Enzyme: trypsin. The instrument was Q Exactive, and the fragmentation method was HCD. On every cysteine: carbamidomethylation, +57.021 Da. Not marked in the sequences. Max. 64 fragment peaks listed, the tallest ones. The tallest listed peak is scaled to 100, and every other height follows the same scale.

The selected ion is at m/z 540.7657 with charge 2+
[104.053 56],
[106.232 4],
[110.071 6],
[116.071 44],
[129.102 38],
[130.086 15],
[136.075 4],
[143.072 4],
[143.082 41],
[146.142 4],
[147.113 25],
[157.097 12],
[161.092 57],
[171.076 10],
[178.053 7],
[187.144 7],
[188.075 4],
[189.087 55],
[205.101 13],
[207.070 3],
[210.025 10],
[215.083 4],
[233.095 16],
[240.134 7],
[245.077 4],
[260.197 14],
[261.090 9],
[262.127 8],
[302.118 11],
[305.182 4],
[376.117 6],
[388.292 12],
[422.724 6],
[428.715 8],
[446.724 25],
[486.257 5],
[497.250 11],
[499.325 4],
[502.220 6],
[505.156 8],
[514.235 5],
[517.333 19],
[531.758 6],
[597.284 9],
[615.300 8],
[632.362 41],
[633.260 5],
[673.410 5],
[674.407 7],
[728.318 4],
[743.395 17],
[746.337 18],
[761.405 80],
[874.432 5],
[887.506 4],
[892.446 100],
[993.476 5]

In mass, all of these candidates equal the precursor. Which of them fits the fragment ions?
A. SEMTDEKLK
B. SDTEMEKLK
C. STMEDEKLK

Select C (STMEDEKLK).

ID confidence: confident, 99%
What each peak is: 147.113 is y1, 260.197 is y2, 388.292 is y3, 517.333 is y4, 632.362 is y5, 761.405 is y6, 892.446 is y7, 446.724 is y7²⁺, 497.250 is y8²⁺, 189.087 is b2, 129.102 is y1-H2O, 130.086 is y1-NH3, 499.325 is y4-H2O, 743.395 is y6-H2O, 874.432 is y7-H2O, 171.076 is b2-H2O, 302.118 is b3-H2O, 161.092 is a2, 531.758 is precursor-H2O²⁺, 205.101 is int TM-CO, 215.083 is int TM-H2O, 233.095 is int TM, 245.077 is int ED, 261.090 is int ME, 376.117 is int MED, 486.257 is int DEKL, 505.156 is int MEDE, 104.053 is imm(M)